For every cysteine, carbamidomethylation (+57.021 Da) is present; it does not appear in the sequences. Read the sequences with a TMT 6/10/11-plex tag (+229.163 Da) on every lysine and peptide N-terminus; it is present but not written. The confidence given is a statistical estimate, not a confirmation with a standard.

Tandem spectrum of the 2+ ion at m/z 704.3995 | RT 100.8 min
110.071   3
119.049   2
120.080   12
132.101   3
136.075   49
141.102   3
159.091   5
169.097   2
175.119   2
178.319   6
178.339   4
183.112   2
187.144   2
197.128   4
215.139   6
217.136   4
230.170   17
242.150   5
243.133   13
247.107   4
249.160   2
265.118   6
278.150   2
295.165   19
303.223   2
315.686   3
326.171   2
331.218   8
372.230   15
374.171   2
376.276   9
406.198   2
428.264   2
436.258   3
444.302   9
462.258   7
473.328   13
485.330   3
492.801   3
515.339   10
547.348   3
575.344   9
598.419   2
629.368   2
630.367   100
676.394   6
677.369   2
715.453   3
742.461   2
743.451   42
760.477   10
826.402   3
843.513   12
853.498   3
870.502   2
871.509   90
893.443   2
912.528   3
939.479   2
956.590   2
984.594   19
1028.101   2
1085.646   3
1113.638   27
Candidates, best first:
  TLADLQLEYL - 99%
Mods: only the fixed ones; Chemical formula: C62[13C]4H107N12[15N]O20; Error: -1.1 ppm; Cleavages seen: 9 of 9; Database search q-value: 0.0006; Measured neutral mass: 1406.784 Da; Cleavage: one end was not made by the enzyme; Stretches of unproven order: none
Annotated peaks: y1 (132.10), y2 (295.17), b1 (331.22), b2 (444.30), b3 (515.34), b4 (630.37), b5 (743.45), b6 (871.51), b7 (984.59), b8 (1113.64), y3-H2O (406.20), b6-H2O (853.50), a1 (303.22), a5 (715.45), a6 (843.51), a8 (1085.65), internal-LE-CO (215.14), internal-LQ (242.15), internal-LE (243.13), imm Y (136.08), whole tag (230.17)

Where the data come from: The sample was sourced from Homo sapiens. Sample conditions: material: cultured cells. Cleavage enzyme: trypsin. Fragmentation was carried out by HCD, with Orbitrap Fusion Lumos as the instrument.